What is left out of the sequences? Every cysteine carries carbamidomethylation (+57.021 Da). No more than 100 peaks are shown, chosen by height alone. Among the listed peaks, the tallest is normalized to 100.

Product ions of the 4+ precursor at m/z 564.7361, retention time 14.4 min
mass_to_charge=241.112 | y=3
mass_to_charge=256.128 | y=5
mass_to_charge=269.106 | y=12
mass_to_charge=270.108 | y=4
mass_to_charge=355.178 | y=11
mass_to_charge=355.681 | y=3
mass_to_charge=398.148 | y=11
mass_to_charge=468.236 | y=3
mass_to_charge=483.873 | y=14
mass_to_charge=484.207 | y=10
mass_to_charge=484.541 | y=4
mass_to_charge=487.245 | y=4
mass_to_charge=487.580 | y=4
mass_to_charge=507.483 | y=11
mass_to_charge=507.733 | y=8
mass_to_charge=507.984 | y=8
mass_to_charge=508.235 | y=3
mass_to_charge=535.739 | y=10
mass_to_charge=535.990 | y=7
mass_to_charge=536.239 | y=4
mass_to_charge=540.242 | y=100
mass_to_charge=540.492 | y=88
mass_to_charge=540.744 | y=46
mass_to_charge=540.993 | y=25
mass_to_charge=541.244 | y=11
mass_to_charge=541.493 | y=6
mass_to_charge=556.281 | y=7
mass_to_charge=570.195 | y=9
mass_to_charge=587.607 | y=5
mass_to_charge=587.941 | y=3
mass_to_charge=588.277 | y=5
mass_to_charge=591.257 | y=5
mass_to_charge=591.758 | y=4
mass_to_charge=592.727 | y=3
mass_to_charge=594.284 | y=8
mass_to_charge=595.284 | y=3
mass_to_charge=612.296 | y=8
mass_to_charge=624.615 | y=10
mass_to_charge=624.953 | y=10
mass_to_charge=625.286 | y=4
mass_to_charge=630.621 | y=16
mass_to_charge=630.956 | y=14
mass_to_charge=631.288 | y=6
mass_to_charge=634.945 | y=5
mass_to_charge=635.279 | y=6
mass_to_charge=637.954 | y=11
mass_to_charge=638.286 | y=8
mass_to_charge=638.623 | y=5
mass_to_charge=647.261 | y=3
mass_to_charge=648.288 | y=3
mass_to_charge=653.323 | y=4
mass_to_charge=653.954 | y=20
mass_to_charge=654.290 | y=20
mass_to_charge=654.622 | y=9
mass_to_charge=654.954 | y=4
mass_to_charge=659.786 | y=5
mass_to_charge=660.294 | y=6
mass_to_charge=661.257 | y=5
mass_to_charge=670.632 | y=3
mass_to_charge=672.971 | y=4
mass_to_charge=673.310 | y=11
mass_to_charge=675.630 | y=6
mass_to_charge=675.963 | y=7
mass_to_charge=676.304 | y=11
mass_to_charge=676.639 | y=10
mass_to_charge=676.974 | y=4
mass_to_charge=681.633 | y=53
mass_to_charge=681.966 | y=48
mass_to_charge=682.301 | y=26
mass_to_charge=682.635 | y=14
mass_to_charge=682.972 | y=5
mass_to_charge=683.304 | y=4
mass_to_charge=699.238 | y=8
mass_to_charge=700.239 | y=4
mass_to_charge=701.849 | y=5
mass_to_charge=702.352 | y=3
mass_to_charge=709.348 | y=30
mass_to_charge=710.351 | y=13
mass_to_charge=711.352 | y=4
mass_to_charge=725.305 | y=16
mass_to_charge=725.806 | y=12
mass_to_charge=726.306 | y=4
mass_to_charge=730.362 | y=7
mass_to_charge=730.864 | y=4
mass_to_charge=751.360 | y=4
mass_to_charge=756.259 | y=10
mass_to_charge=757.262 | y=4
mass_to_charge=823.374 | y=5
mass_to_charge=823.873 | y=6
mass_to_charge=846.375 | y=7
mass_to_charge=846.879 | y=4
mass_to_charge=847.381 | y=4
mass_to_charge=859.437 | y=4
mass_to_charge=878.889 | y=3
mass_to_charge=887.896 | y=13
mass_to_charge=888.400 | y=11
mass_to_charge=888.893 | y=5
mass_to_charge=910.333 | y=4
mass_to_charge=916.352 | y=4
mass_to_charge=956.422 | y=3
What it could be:
1. MHEGDEGPGHHHKPGLGEGT(ph)P [0.99]
Calculated mass: 2254.9215 Da | Mass error: -2.8 ppm | Backbone bonds with an ion: 11 of 20 | Protein: Protein S100-A9 (S100A9, P06702) | Location: 94-114 | Order taken from the database: M1-H2, G4-D5, P8-G9, P14-E18, T20-P21
Fragment assignments: 241.112 a_2, 256.128 y_3-H3PO4, 269.106 b_2, 270.108 b_2 M+1, 398.148 b_3, 483.873 b_13³⁺, 484.207 b_13³⁺ M+1, 484.541 b_13³⁺ M+2, 540.242 p-H3PO4⁴⁺, 540.492 p-H3PO4⁴⁺ M+1, 540.744 p-H3PO4⁴⁺ M+2, 540.993 p-H3PO4⁴⁺ M+3, 556.281 y_11-H3PO4²⁺, 570.195 b_5, 592.727 b_11²⁺, 612.296 y_7-H3PO4, 634.945 b_18³⁺, 635.279 b_18³⁺ M+1, 653.323 y_13-H3PO4²⁺, 653.954 b_19³⁺, 654.290 b_19³⁺ M+1, 654.622 b_19³⁺ M+2, 654.954 b_19³⁺ M+3, 661.257 b_12²⁺, 699.238 b_6, 700.239 b_6 M+1, 701.849 y_14-H3PO4²⁺, 702.352 y_14-H3PO4²⁺ M+1, 709.348 y_8-H3PO4, 710.351 y_8-H3PO4 M+1, 711.352 y_8-H3PO4 M+2, 725.305 b_13²⁺, 725.806 b_13²⁺ M+1, 726.306 b_13²⁺ M+2, 730.362 y_15-H3PO4²⁺, 730.864 y_15-H3PO4²⁺ M+1, 756.259 b_7, 757.262 b_7 M+1, 878.889 b_17-NH3²⁺, 910.333 b_9

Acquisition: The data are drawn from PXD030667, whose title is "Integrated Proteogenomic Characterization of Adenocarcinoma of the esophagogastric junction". The sample is from Homo sapiens. The peptides result from digestion with trypsin. MS instrument: autoflex.